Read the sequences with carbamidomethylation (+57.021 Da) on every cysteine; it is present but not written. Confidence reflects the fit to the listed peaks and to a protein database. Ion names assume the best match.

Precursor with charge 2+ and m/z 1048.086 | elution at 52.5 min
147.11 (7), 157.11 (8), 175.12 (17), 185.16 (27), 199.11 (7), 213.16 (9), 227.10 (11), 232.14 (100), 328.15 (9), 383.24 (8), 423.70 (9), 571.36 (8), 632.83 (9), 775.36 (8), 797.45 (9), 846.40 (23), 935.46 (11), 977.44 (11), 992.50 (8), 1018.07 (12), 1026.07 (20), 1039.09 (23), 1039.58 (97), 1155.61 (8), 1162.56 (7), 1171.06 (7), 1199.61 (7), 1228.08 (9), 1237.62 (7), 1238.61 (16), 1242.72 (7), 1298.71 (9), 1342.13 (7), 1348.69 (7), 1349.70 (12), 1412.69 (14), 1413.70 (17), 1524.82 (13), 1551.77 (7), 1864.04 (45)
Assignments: 175.12 y1 | 232.14 y2 | 1298.71 y12 | 1524.82 y14 | 571.36 b5 | 797.45 b7 | 1864.04 b17 | 157.11 y1-H2O | 1039.09 precursor-H2O 2+ | 1039.58 precursor-NH3 2+ | 199.11 int PE-CO | 227.10 int PE
Sequence: RSTILPEFIGLTIAVHN[+0.9840]GR (confidence 60%) / other (confidence 40%)

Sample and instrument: Sample organism: Cupriavidus necator H16. Sample details: strain: H16 (DSM 428); genome: GCA_000009285.2; material: whole cells; setting: chemostat steady state; medium: minimal medium, ammonium limitation (fructose carbon source); dilution rate: 0.20 per hour. Enzyme: trypsin. Fragmentation was carried out by HCD, with Q Exactive HF as the instrument.